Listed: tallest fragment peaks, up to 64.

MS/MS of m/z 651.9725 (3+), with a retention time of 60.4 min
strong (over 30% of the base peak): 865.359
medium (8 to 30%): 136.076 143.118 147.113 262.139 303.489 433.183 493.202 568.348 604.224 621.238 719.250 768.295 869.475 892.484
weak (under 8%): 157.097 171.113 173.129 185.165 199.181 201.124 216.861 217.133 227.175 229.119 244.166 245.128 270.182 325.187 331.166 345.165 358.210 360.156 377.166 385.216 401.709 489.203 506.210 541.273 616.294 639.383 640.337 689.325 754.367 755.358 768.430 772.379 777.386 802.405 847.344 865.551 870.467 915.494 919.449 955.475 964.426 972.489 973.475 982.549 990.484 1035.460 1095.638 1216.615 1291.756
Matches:
#1 GVLDVSNSFAVPFDEDDK 0.99
Mods: none
Molecular formula: C86H128N20O32
Calculated mass: 1952.9004 Da
Precursor mass error: -2.4 ppm
Intensity explained: 58%
Backbone bonds with an ion: 13 of 17
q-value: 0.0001
Protein's organism: Drosophila melanogaster
Precursor neutral mass: 1952.896 Da
Annotated peaks:
147.113 y1
157.097 b2
201.124 internal LD-CO
217.133 internal PF-CO
229.119 internal LD
245.128 internal PF
262.139 y2
270.182 b3
360.156 internal PFD
377.166 y3
385.216 b4
433.183 y7++
506.210 y4
604.224 internal PFDED
621.238 y5
719.250 internal PFDEDD
754.367 b8-H2O
755.358 b8-NH3
768.295 y6
772.379 b8
847.344 y7-H2O
865.359 y7
919.449 b9
964.426 y8
972.489 b10-H2O
973.475 b10-NH3
990.484 b10
1035.460 y9
Further peaks fit a co-eluting peptide: VAPEEHPVLLTEAPLNPK, 3+, precursor 652.03. Ions: b2 171.113, y2 244.166, y3 358.210, y5 568.348, y6 639.383, y7 768.430, y8 869.475, y10 1095.638, y12 1291.756

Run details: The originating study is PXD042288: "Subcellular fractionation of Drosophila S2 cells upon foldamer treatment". Sample origin: Drosophila melanogaster. Conditions of this sample: material: cultured cells; medium: Schneider's Drosophila medium; time: 48 h. Peptides were produced with trypsin as the protease. Note that the data were acquired on Q Exactive HF with HCD fragmentation.